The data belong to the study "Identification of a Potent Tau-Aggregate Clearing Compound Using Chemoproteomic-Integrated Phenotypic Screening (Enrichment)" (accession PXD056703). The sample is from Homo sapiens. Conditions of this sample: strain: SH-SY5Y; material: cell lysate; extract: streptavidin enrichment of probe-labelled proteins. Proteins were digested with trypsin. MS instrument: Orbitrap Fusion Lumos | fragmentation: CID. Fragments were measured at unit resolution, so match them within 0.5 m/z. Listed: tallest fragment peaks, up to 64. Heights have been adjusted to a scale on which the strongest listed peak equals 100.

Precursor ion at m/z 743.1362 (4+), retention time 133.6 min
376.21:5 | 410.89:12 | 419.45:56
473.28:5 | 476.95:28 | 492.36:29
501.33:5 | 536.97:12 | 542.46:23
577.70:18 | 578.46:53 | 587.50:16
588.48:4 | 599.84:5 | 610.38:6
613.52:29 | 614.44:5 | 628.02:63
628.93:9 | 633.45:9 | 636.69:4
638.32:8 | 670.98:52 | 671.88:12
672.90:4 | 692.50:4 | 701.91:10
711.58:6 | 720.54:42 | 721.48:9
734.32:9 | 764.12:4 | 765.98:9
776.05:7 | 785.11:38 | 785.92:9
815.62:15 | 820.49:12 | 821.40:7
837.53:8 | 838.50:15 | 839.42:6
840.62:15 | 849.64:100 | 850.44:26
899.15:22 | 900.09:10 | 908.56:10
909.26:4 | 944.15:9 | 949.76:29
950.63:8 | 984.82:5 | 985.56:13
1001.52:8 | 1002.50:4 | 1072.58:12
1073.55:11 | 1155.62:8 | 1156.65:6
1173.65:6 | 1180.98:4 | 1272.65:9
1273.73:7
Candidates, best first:
  [TMT6plex]-GFGFVTYATVEEVDAAMN[Deamidated]ARPHK[TMT6plex], probability 90%
Modified residues: a TMT 6/10/11-plex tag on the N-terminus, deamidation on N18 and a TMT 6/10/11-plex tag on K23
Theoretical neutral mass: 2968.5159 Da
Mass error: -0.1 ppm
Cleavages seen: 16 of 22
Measured neutral mass: 2968.516 Da
Fragment ions: 376.21 = y1 | 610.38 = y3 | 837.53 = y5 | 419.45 = y5(2+) | 476.95 = y6(2+) | 542.46 = y7(2+) | 613.52 = y9(2+) | 670.98 = y10(2+) | 720.54 = y11(2+) | 785.11 = y12(2+) | 849.64 = y13(2+) | 899.15 = y14(2+) | 599.84 = y14(3+) | 949.76 = y15(2+) | 633.45 = y15(3+) | 638.32 = b4 | 838.50 = b6 | 1001.52 = b7 | 1072.58 = b8 | 536.97 = b8(2+) | 1173.65 = b9 | 587.50 = b9(2+) | 1272.65 = b10 | 765.98 = b12(2+) | 815.62 = b13(2+) | 908.56 = b15(2+) | 944.15 = b16(2+) | 776.05 = y12-H2O(2+) | 473.28 = b3-H2O | 1155.62 = b9-H2O | 692.50 = b11-H2O(2+) | 820.49 = b6-H2O or y5-NH3 | 839.42 = b6 iso1 | 1002.50 = b7 iso1 | 1156.65 = b9-H2O iso1 | 1273.73 = b10 iso1